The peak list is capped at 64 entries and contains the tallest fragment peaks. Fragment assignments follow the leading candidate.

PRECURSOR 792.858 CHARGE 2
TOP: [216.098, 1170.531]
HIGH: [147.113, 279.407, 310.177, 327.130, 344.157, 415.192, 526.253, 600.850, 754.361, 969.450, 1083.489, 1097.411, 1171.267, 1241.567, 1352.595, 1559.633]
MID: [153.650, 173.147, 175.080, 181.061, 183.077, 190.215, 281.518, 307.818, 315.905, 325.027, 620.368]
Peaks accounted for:
y(1) 147.113
y(2) 310.177
y(4) 526.253
y(6) 754.361
y(8) 969.450
y(9) 1083.489
y(10) 1170.531
y(11) 1241.567
b(2) 216.098
b(3) 344.157
b(4) 415.192
y(12)-NH3 1352.595
b(3)-NH3 327.130
Proposed sequence: SQQASNSQDLDTYK
Match confidence: 99%
Modifications: none
Molecular formula: C64H101N19O28
Intensity explained: 63%
Bond coverage: 9 of 13
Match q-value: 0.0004
Species: Flavobacterium johnsoniae
Neutral mass: 1583.701 Da

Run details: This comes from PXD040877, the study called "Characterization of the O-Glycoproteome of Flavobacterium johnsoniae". Sample source (organism): Flavobacterium johnsoniae UW101. Recorded for this sample: strain: UW101; extract: SDS-PAGE gel bands, trypsin digest. The digest was prepared with trypsin. Note that the instrument was Orbitrap Fusion Lumos.